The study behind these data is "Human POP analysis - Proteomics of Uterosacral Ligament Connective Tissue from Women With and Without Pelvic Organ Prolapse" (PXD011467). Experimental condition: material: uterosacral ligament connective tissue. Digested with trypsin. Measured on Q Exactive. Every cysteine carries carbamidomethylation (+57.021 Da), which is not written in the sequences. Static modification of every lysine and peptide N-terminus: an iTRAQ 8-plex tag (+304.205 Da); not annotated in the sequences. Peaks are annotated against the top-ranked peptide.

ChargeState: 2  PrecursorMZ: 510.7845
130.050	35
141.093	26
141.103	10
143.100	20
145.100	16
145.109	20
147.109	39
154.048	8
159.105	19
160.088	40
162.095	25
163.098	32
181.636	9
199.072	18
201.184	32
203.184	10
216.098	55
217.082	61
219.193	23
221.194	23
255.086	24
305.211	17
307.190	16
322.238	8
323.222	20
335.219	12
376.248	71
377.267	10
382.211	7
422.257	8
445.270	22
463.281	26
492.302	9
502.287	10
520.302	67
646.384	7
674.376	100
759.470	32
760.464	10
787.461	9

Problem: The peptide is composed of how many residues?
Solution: The peptide is 8 residues long.

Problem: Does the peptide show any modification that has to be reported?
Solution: Nope.

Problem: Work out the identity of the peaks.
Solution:
376.25	b1 +A
463.28	b2 +S
520.30	b3 +G
674.38	b5 +PG
787.46	b6 +L
216.10	y2-H2O
217.08	y2-NH3
445.27	b2-H2O
502.29	b3-H2O
646.38	a5
759.47	a6
382.21	PGLN internal
305.21	intact tag

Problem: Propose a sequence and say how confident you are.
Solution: ASGPGLNT
Match confidence: fairly high, 95%